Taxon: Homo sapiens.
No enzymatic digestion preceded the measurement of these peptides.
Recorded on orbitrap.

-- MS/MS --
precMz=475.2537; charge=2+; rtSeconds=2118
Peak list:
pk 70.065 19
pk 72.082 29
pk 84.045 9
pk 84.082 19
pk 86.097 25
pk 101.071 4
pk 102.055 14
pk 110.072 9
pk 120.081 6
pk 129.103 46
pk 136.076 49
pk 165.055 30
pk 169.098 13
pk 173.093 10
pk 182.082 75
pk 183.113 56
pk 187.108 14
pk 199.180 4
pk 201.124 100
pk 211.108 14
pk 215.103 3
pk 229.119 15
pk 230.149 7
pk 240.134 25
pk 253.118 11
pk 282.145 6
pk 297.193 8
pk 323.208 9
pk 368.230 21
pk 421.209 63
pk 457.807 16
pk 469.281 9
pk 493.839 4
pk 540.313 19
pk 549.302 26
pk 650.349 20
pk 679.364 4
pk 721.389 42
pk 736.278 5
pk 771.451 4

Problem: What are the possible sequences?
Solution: EVATKPAAY
Certainty: very strong, 99%
Also possible: n/a

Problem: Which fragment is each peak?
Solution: {"immonium P": 70.065, "immonium V": 72.082, "immonium E-18": 84.045, "immonium K-17": 84.082, "a1": 102.055, "immonium Y": 136.076, "int(PA)": 169.098, "int(AT)": 173.093, "y1": 182.082, "a2": 201.124, "b2-18": 211.108, "b2": 229.119, "int(TK)": 230.149, "int(PAA)": 240.134, "y2": 253.118, "b3-18": 282.145, "int(KPA)": 297.193, "int(KPAA)": 368.230, "y4": 421.209, "y5": 549.302, "y6": 650.349, "y7": 721.389}

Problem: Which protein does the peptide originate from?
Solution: Protein capicua homolog (CIC, Q96RK0), residues 288 to 296.

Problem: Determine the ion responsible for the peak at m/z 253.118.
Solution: Peak m/z 253.118 -> y2: the last 2 residues (AY), charge 1+.

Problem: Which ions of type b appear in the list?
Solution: b2.

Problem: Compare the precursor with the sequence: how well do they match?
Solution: The m/z calculates to 475.2531, so the error is +1.3 ppm.